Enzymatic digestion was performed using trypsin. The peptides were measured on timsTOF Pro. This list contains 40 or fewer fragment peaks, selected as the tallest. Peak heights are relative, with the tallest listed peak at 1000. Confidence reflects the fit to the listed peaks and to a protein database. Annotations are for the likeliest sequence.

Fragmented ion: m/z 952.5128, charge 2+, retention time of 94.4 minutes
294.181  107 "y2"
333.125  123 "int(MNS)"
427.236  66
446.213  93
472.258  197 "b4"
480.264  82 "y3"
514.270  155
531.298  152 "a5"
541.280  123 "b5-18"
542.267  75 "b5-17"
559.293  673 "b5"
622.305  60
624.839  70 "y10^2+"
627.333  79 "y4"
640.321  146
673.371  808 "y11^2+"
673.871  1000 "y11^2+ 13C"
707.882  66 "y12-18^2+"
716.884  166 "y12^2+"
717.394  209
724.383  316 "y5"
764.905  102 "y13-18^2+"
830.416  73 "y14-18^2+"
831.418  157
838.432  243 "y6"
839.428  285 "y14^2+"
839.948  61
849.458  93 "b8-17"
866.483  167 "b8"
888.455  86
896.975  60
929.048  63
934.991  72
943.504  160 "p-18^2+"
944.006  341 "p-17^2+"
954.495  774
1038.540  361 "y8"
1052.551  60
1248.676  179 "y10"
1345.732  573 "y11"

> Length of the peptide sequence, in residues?
The peptide is 16 residues long.

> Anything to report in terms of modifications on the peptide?
No, there is none to report.

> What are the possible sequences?
ILMNSPPISLNPFWFK
Match confidence: confident

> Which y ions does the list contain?
y2, y3, y4, y5, y6, y8, y10, y11, y12 and y14.

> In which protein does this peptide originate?
Hydroxysteroid dehydrogenase-like protein 2 (XAT740_LOCUS57381, A0A816FNZ6, Adineta ricciae), residues 144 to 159; it is shared, with other genes numbering 9.

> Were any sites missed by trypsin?
No missed cleavages.